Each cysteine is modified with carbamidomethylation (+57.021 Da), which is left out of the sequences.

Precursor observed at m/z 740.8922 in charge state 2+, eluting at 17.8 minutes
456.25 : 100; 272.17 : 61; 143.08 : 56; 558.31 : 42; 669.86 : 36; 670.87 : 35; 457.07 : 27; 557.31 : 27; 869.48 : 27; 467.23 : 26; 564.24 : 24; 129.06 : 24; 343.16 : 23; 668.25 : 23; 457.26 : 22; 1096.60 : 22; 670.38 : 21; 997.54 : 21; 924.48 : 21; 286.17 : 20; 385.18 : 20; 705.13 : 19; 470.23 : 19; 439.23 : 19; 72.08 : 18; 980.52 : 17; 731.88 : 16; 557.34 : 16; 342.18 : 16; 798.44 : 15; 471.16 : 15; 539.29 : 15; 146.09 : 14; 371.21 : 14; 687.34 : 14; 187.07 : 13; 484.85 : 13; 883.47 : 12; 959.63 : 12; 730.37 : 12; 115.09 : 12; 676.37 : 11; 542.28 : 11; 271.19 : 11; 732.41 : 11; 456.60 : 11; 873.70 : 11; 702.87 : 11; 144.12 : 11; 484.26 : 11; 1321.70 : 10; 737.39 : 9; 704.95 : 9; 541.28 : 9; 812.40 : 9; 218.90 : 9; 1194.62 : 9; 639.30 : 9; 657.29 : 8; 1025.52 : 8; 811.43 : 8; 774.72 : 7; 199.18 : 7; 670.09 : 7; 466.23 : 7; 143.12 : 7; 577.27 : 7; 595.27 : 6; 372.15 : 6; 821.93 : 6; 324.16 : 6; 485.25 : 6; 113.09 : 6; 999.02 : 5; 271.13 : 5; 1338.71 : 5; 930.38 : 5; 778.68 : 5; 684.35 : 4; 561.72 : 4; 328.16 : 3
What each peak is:
mz,ion
272.17,y(2)
456.25,y(4)
557.31,y(5)
670.38,y(6)
798.44,y(7)
869.48,y(8)
997.54,y(9)
1096.60,y(10)
1338.71,y(13)
669.86,y(13)^2
143.08,b(1)
385.18,b(4)
484.26,b(5)
924.48,b(9)
1025.52,b(10)
342.18,y(3)-NH3
439.23,y(4)-NH3
539.29,y(5)-H2O
980.52,y(9)-NH3
1321.70,y(13)-NH3
467.23,b(5)-NH3
595.27,b(6)-NH3
115.09,a(1)
731.88,parent-H2O^2
129.06,internal AG
72.08,immonium V
Possible peptides:
* [Carbamyl]-VAGNVQAQITPSPR (90%)
Monoisotopic mass: 1479.7794 Da
Error: -6.4 ppm
Explained intensity: 49%
Bonds covered: 9 of 13

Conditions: Peptides were generated by digestion with trypsin. Ions fragmented via CID.